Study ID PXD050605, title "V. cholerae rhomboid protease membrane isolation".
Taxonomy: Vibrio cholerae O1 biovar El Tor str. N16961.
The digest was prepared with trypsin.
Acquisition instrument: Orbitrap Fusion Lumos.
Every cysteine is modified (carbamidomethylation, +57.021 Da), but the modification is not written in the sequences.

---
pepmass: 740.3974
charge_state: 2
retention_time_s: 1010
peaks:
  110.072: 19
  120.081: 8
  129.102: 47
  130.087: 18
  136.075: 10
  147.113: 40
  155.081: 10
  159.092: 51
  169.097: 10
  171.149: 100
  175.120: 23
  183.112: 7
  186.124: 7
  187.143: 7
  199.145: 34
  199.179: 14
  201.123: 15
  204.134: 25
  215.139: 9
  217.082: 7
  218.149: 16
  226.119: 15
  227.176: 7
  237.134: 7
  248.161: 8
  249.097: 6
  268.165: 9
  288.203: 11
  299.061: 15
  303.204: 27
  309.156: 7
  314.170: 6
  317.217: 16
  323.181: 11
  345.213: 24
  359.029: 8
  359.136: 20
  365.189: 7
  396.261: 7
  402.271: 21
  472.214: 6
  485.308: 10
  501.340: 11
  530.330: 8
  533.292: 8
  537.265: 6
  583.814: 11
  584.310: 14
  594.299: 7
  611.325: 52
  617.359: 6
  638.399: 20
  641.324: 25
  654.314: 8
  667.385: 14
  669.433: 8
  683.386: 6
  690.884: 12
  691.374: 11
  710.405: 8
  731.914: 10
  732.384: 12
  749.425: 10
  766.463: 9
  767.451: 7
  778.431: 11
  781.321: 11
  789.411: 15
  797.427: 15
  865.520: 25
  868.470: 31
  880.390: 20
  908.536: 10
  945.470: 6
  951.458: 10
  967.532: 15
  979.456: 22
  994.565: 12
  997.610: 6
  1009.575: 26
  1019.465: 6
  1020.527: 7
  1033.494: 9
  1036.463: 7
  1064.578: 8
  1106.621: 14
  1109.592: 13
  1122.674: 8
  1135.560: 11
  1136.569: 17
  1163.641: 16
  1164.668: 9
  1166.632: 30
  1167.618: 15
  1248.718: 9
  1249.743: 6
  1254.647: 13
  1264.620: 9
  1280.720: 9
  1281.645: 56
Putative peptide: VVDGN[Deamidated]EVQHVVGVK (near certain)
Elemental formula: C64H106N18O22
Backbone bonds with an ion: 11 of 13
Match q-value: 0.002
Source protein: Ubiquinol--cytochrome c reductase, cytochrome c1 (VC_0575, Q9KUE6)
Species: Vibrio cholerae
Precursor neutral mass: 1478.780 Da
Peak assignments:
110.072	H immonium
129.102	y1-H2O
130.087	y1-NH3
147.113	y1
171.149	a2
199.145	b2
303.204	y3
314.170	b3
402.271	y4
501.340	y5
583.814	y11++
584.310	y11++ isotope
638.399	y6
641.324	y12++
749.425	y7-NH3
766.463	y7
865.520	y8
951.458	a9
979.456	b9
994.565	y9
1109.592	y10
1166.632	y11
1264.620	y12-NH3
1281.645	y12